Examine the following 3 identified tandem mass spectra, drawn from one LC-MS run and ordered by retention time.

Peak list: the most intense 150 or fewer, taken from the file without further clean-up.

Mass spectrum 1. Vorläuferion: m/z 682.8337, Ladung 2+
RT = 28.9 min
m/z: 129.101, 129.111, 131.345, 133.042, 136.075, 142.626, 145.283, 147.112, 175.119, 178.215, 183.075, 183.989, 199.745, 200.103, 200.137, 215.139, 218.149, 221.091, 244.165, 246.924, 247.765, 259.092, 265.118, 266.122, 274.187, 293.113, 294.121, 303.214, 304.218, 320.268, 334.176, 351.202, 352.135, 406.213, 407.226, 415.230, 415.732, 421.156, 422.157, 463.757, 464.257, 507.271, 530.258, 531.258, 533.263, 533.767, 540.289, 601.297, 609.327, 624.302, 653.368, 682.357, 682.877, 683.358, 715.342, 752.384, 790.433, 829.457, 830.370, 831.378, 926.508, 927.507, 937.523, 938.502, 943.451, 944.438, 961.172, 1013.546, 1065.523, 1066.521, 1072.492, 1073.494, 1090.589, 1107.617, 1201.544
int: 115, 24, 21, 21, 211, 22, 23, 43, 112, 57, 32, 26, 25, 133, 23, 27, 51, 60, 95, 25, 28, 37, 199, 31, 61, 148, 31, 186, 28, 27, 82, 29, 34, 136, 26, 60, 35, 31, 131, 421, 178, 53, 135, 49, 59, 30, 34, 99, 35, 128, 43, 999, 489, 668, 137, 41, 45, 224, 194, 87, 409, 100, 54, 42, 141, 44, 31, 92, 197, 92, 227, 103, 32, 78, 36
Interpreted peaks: {"175.119": "y1", "303.214": "y2", "829.457": "y8", "415.230": "y8++", "926.508": "y9", "463.757": "y9++", "1013.546": "y10", "507.271": "y10++", "601.297": "y12++", "221.091": "b2", "352.135": "b3", "421.156": "b4-H2O", "136.075": "imm(Y)", "304.218": "y2 isotope", "415.732": "y8++ isotope", "464.257": "y9++ isotope", "927.507": "y9 isotope"}
Top hit: YGMSPPGSVADKR
Estimated probability: 0.99

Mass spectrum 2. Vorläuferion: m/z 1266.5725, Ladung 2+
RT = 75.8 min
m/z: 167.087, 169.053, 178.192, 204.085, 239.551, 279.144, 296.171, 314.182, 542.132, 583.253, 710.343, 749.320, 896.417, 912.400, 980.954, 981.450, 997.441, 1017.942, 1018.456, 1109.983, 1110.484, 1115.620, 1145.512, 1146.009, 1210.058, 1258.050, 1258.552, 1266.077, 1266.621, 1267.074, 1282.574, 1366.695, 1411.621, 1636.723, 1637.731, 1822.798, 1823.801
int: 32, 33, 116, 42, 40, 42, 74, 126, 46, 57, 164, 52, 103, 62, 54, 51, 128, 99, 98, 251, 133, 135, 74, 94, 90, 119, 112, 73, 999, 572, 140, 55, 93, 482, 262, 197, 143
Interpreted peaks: {"749.320": "y6", "997.441": "y8", "1282.574": "y11", "1411.621": "y12", "1636.723": "y14", "1822.798": "y15", "1017.942": "y17++", "1109.983": "y19++", "1145.512": "y20++", "314.182": "b3", "710.343": "b7", "896.417": "b8", "296.171": "b3-H2O", "1258.050": "parent-NH3++", "583.253": "internal PSPDW", "1110.484": "y19++ isotope", "1146.009": "y20++ isotope", "1258.552": "parent-NH3++ isotope", "1637.731": "y14 isotope", "1823.801": "y15 isotope"}
Top hit: NKAPSPDWPQEGEVTFENAEMR
Estimated probability: 0.90

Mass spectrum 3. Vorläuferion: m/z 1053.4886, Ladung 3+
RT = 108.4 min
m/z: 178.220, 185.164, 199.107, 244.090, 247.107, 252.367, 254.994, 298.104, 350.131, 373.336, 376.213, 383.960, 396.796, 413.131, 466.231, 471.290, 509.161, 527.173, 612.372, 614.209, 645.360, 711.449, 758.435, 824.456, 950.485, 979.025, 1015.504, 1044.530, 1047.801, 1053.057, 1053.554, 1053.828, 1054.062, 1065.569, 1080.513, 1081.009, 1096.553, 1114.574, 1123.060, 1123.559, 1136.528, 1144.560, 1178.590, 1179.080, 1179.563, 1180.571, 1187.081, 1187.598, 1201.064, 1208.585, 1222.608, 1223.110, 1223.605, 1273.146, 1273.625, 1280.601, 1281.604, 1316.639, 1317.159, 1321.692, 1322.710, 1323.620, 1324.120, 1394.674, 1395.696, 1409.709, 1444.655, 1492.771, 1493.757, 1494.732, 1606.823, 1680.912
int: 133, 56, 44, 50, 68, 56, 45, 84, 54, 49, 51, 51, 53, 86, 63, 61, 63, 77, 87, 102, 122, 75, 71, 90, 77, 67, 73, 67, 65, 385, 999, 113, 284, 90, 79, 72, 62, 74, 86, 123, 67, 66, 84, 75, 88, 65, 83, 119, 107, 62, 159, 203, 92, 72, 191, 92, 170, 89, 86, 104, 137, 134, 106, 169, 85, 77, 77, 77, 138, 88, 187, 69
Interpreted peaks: {"645.360": "y6", "758.435": "y7", "1065.569": "y18++", "1123.060": "y19++", "1187.081": "y20++", "1222.608": "y21++", "1273.146": "y22++", "1316.639": "y23++", "298.104": "b3", "413.131": "b4", "527.173": "b5", "614.209": "b6", "1178.590": "y20-NH3++", "509.161": "b5-H2O", "1047.801": "parent-NH3+++", "1123.559": "y19++ isotope", "1223.110": "y21++ isotope", "1223.605": "y21++ 2nd isotope"}
Top hit: [Gln->pyro-Glu]-QGEDNSTAQDTEELEKEIREDLPVNTSK
Estimated probability: 0.90

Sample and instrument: Taxon: Homo sapiens. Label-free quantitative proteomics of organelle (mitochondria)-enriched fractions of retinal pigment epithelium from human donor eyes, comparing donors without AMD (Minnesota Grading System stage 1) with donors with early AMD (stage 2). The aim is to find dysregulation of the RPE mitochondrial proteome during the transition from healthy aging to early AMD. Enzyme used for proteolysis: trypsin. The peptides were measured on Orbitrap Fusion Lumos.